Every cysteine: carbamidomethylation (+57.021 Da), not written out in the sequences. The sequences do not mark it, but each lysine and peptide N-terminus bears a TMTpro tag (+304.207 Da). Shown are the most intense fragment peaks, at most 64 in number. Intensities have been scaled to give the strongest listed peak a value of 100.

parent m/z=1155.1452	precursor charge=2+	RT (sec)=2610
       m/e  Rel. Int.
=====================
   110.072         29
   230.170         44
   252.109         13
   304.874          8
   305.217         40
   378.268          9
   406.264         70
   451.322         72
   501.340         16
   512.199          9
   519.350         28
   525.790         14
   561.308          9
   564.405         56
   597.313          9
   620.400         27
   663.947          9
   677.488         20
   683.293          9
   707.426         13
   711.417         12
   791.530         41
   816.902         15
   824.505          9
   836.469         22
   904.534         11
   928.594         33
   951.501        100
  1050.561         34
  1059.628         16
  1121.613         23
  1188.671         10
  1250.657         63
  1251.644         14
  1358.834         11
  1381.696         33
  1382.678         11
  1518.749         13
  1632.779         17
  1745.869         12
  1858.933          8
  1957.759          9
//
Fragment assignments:
  110.072 immonium H
  252.109 int HN
  305.217 cleaved tag
  378.268 a1
  406.264 b1
  451.322 y1
  501.340 b2-18
  519.350 b2
  564.405 y2
  620.400 b3
  677.488 y3
  707.426 b4
  791.530 y4
  816.902 b12^2+
  836.469 b5
  928.594 y5
  951.501 b6
  1050.561 b7
  1059.628 y6
  1121.613 b8
  1188.671 y7
  1250.657 b9
  1381.696 b10
  1518.749 b11
  1632.779 b12
  1745.869 b13
  1858.933 b14
Match: TITSEDVAEMHNILK
Confidence: 99%
PTMs: only the fixed ones
Formula: C88[13C]14H171N21[15N]4O32S
Precursor error: +7.1 ppm
Bonds covered: 14 of 14
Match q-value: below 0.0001
Protein match: Phosphatidylinositol 5-phosphate 4-kinase type-2 alpha (Pip4k2a, O70172)
Species: Mus musculus

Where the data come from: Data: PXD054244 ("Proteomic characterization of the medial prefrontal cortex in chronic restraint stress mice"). The sample analysed here came from Mus musculus. Conditions of this sample: material: medial prefrontal cortex. Protein digestion was performed with trypsin. The measurements were made on Orbitrap Fusion Lumos.